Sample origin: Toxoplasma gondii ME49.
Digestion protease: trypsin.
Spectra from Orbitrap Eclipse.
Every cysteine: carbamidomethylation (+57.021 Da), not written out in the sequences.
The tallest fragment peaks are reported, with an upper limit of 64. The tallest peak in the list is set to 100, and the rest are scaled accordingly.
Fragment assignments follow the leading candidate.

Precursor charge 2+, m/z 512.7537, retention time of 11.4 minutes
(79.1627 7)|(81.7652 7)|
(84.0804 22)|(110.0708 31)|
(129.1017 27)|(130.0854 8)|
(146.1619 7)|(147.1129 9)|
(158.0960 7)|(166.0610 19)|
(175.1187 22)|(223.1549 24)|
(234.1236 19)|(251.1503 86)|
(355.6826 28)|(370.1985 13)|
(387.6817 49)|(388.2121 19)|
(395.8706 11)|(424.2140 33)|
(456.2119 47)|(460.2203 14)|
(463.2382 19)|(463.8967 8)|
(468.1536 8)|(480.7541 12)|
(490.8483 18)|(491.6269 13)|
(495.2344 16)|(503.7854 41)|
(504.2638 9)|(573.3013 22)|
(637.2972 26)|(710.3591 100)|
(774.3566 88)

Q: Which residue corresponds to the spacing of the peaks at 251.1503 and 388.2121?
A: The peaks are 137.0618 apart, matching histidine (H) with residue mass 137.0589.

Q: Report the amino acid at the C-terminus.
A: R = arginine.

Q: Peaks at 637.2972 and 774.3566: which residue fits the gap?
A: Subtraction gives 137.0594, which matches the residue mass of histidine (H) (137.0589).

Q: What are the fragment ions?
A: 175.1187 [y1 +R], 637.2972 [y5], 774.3566 [y6 +H], 387.6817 [y6^2], 456.2119 [y7^2 +H], 251.1503 [b2 +LH], 388.2121 [b3 +H], 573.3013 [y5-CH4SO], 710.3591 [y6-CH4SO], 355.6826 [y6-CH4SO^2], 424.2140 [y7-CH4SO^2], 370.1985 [b3-H2O], 223.1549 [a2], 480.7541 [prec-CH4SO^2], 110.0708 [immonium H]

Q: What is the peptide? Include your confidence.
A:
1. LHHLM[Oxidation]SDR: secure

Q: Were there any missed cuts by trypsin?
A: None present.